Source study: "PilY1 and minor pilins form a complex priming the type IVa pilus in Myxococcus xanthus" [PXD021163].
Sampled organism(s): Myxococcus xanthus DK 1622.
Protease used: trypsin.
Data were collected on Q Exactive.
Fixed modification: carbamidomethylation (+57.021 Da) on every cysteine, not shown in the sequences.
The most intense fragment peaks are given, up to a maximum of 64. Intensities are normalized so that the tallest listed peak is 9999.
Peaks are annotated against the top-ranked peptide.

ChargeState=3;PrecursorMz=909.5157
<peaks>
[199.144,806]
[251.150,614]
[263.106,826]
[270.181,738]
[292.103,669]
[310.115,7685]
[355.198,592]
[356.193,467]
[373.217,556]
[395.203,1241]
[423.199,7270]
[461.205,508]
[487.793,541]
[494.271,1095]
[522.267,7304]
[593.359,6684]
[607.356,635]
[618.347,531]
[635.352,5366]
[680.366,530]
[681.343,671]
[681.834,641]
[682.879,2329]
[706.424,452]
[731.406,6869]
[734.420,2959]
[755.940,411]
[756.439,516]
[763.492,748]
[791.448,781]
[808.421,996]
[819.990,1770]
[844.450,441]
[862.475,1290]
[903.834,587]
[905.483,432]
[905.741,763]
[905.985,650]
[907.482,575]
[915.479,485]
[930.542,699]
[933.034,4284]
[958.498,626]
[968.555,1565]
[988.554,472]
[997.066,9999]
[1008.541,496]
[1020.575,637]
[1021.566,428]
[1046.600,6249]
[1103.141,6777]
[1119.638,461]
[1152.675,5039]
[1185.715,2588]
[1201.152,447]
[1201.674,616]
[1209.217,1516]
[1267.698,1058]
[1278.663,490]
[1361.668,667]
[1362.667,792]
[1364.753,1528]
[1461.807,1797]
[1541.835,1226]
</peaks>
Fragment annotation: y3 (373.22), y8 (930.54), y10 (1185.72), y10^2 (593.36), y13^2 (755.94), y14^2 (819.99), y16^2 (933.03), y17^2 (968.56), y18^2 (997.07), y19^2 (1046.60), y20^2 (1103.14), y21^2 (1152.68), y22^2 (1209.22), b3 (310.12), b4 (423.20), b5 (522.27), b6 (635.35), b7 (734.42), b8 (791.45), b9 (862.48), b15 (1541.84), y3-NH3 (356.19), y18-NH3^2 (988.55), b3-H2O (292.10), a4 (395.20), a5 (494.27), a6 (607.36), a7 (706.42), prec-NH3^3 (903.83), int(HL) (251.15), int(LVG) (270.18), int(PEK) (355.20), int(PEKPLD) (680.37), y13^2 M+1 (756.44)
Best candidate: DGHLVLVGAPEKPLDVRPFSLIPTR - 99%
Modifications: none; Formula: C125H204N34O34; Calculated monoisotopic mass: 2725.5279 Da; Precursor error: -1.0 ppm; Protein match: Oxidoreductase, zinc-binding dehydrogenase family (MXAN_7323, Q1CVY7); Order not fixed by the main ion series: D1-H3, P10-E11, P13-D15, V16-R17, P18-I22, P23-R25